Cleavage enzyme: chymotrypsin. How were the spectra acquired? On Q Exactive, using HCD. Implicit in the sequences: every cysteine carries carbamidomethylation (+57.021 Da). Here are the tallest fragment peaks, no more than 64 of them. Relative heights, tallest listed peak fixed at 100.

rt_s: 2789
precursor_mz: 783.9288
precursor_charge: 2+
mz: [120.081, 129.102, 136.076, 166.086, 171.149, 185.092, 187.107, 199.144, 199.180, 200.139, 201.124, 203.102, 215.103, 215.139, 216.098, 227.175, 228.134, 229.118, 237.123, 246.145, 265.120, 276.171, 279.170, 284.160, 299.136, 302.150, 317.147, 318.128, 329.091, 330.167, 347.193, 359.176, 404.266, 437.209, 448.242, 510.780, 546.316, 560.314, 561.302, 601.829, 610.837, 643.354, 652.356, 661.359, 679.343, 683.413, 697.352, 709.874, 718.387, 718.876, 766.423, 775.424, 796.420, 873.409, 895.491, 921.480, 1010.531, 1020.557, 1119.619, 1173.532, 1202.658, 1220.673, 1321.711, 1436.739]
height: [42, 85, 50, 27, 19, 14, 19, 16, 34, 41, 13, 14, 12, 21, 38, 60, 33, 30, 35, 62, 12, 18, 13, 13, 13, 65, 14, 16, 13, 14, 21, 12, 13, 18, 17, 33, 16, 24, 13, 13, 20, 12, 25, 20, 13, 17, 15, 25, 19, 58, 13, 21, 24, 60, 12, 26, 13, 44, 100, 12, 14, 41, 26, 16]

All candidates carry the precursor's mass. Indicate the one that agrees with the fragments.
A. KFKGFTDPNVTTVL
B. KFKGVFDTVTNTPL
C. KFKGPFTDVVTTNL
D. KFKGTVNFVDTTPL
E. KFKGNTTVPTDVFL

Final answer: C, KFKGPFTDVVTTNL. Matches among the b and y ions: 4 for A, 3 for B, 15 for C, 3 for D and 4 for E.

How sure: 99%
Ion assignments:
  120.08 imm(F)
  228.13 y2-H2O
  229.12 y2-NH3
  246.15 y2
  276.17 b2
  299.14 internal TTN-H2O
  302.15 internal GPF
  317.15 internal TTN
  330.17 y3-NH3
  347.19 y3
  404.27 b3
  448.24 y4
  510.78 b9(2+)
  560.31 b10(2+)
  601.83 b11-H2O(2+)
  610.84 b11(2+)
  652.36 b12-H2O(2+)
  661.36 b12(2+)
  709.87 b13-NH3(2+)
  718.39 b13(2+)
  775.42 p-NH3(2+)
  921.48 b8
  1020.56 b9
  1119.62 b10
  1202.66 b11-H2O
  1220.67 b11
  1321.71 b12